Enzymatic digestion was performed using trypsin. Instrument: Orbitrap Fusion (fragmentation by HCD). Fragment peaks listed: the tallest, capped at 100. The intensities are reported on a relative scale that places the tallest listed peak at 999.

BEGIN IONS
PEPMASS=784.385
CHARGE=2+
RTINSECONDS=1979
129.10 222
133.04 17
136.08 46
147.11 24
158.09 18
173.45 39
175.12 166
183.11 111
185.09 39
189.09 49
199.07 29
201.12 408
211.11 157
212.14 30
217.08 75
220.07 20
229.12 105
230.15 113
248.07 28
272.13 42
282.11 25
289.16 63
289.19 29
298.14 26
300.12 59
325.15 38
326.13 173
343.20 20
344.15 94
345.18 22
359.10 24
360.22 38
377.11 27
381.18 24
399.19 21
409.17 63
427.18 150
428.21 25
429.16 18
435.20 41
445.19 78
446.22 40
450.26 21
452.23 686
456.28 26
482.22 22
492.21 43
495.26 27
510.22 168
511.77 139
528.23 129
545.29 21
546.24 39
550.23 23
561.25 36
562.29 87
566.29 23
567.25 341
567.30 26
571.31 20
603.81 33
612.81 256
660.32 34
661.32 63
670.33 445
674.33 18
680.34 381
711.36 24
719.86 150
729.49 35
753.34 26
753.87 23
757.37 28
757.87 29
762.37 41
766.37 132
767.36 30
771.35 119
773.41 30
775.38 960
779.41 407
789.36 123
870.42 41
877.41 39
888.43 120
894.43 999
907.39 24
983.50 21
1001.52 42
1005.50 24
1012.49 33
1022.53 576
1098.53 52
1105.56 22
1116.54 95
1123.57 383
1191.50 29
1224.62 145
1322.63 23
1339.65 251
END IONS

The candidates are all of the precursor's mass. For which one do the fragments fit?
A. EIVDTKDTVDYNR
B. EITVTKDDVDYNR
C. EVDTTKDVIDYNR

C, i.e. EVDTTKDVIDYNR. How many b and y ions match? 8 for A, 7 for B and 25 for C.

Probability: 99%
Fragment ions: immonium Y = 136.08 | y1-NH3 = 158.09 | y1 = 175.12 | DT-CO internal = 189.09 | DT-H2O internal = 199.07 | a2 = 201.12 | b2-H2O = 211.11 | TK-H2O internal = 212.14 | DT internal = 217.08 | b2 = 229.12 | TK internal = 230.15 | y2-NH3 = 272.13 | y2 = 289.16 | b3-H2O = 326.13 | KDV internal = 343.20 | b3 = 344.15 | TKD internal = 345.18 | b4-H2O = 427.18 | y3-NH3 = 435.20 | b4 = 445.19 | DTTK internal = 446.22 | y3 = 452.23 | KDVI internal = 456.28 | y8^2+ = 511.77 | b5-H2O = 528.23 | b5 = 546.24 | y4-NH3 = 550.23 | y9^2+ = 562.29 | y4 = 567.25 | y10-H2O^2+ = 603.81 | y10^2+ = 612.81 | y11-H2O^2+ = 661.32 | y11^2+ = 670.33 | b6 = 674.33 | y5 = 680.34 | y12^2+ = 719.86 | y6-NH3 = 762.37 | b7-H2O = 771.35 | precursor-H2O^2+ = 775.38 | y6 = 779.41 | b7 = 789.36 | b8-H2O = 870.42 | y7-NH3 = 877.41 | b8 = 888.43 | y7 = 894.43 | b9-H2O = 983.50 | b9 = 1001.52 | y8-NH3 = 1005.50 | y8 = 1022.53 | b10-H2O = 1098.53 | y9-H2O = 1105.56 | b10 = 1116.54 | y9 = 1123.57 | y10 = 1224.62 | y11-NH3 = 1322.63 | y11 = 1339.65